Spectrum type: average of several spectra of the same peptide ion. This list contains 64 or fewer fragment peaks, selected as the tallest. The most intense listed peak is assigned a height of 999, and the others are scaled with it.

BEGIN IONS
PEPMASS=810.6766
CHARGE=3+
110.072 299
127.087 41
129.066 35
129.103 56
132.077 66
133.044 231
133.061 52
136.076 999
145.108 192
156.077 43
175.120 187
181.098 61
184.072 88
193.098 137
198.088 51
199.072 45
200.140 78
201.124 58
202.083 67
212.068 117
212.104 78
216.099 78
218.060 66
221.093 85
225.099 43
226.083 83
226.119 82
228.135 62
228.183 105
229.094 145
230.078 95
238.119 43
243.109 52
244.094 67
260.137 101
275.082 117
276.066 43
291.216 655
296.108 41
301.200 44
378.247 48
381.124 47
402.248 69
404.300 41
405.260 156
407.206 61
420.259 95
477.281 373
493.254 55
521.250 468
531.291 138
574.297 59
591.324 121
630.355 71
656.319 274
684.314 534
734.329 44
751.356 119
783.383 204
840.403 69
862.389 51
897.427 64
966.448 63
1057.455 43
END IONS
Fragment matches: y1 = 291.216 | y2 = 420.259 | y3 = 477.281 | y4 = 591.324 | y5 = 751.356 | b1 = 260.137 | b2 = 407.206 | b3 = 521.250 | b4 = 684.314 | b5 = 783.383 | b6 = 840.403 | b7 = 897.427 | b8 = 1057.455 | y2-H2O = 402.248 | y4-NH3 = 574.297 | y5-NH3 = 734.329 | y6-NH3 = 862.389 | a3 = 493.254 | a4 = 656.319 | internal YG-CO = 193.098 | internal GC(cam) = 218.060 | internal YG = 221.093 | internal NQ = 243.109 | internal C(cam)N = 275.082 | internal GC(cam)Y = 381.124 | imm. C(cam) = 133.044 | imm. Y = 136.076 | intact tag = 145.108
Match: (itraq4)-DFNYVGGC(cam)YGC(cam)NQC(cam)NGEK(itraq4)
How sure: 99%
Lower-ranked matches: none close
PTMs: an iTRAQ 4-plex tag on the N-terminus, carbamidomethylation on C8, carbamidomethylation on C11, carbamidomethylation on C14 and an iTRAQ 4-plex tag on K18
Matched intensity: 65%
Bond coverage: 13 of 17
Source protein: Dipeptidyl aminopeptidase 1 (DPAP1, Q8IIJ9)
Residues: 546-563
Organism: Plasmodium falciparum

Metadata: The sample under study is from Plasmodium falciparum. How were the ions fragmented? By HCD.